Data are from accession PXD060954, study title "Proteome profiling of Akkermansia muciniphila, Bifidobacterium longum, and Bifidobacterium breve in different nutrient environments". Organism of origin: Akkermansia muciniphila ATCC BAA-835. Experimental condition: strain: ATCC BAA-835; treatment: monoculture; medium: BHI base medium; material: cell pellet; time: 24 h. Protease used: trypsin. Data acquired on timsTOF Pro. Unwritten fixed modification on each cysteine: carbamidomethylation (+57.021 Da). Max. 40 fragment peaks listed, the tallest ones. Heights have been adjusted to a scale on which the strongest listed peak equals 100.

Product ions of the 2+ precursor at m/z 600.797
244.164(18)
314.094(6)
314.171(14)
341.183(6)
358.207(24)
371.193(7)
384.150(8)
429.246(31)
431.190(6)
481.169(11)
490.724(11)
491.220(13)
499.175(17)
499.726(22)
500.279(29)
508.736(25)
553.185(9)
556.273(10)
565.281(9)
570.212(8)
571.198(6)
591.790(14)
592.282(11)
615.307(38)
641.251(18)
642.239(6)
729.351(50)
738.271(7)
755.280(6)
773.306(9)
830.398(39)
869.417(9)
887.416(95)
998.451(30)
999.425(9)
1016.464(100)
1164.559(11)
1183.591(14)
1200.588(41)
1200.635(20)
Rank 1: AIEGTNDAANPK, probability 0.99
Chemical formula: C49H81N15O20
Calculated monoisotopic mass: 1199.5782 Da
Intensity explained: 77%
Backbone bonds with an ion: 10 of 11
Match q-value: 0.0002
Protein: Outer membrane autotransporter barrel domain protein (Amuc_0687, B2UPY9)
Position in protein: 132-143
Protein's organism: Akkermansia muciniphila
Measured neutral mass: 1199.579 Da
Order not fixed by the main ion series: P11-K12
Fragment annotation: 1016.464 y10; 887.416 y9; 729.351 y7; 1200.588 parent; 830.398 y8; 615.307 y6; 429.246 y4; 998.451 y10-H2O; 500.279 y5; 508.736 y10++; 358.207 y3; 499.726 y10-H2O++; 244.164 y2; 314.171 b3; 591.790 parent-H2O++; 592.282 parent-NH3++; 556.273 y11-H2O++; 999.425 y10-NH3; 565.281 y11++; 869.417 y9-H2O; 371.193 b4; 341.183 y3-NH3